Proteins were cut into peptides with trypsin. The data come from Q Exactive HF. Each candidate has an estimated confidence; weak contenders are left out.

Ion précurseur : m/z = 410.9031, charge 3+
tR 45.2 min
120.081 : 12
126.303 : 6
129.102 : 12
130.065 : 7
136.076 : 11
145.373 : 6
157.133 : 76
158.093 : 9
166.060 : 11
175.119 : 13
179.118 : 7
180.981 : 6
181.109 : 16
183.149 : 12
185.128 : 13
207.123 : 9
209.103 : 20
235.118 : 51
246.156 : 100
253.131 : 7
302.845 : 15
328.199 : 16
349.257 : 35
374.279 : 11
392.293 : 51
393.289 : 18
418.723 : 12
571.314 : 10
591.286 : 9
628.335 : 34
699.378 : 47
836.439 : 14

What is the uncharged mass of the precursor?
1229.687 Da, from (m/z − 1.00728) × 3.

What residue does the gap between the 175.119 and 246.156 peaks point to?
gap=71.037; residue=alanine (A); residue mass=71.037

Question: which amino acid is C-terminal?
Arginine, i.e. R.

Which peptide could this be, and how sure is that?
AILPHAGPLDAR
Posterior probability: 99%
Not ruled out: none close

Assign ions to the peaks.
{"157.133": "a2", "158.093": "y1-NH3", "175.119": "y1", "181.109": "int HA-CO", "185.128": "b2", "207.123": "int PH-CO", "209.103": "int HA", "235.118": "int PH", "246.156": "y2", "418.723": "y8^2", "571.314": "y5", "628.335": "y6", "699.378": "y7", "836.439": "y8"}

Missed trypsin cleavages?
None.

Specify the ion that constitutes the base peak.
The identity of the m/z 246.156 peak is y2: the last 2 residues (AR), charge 1+.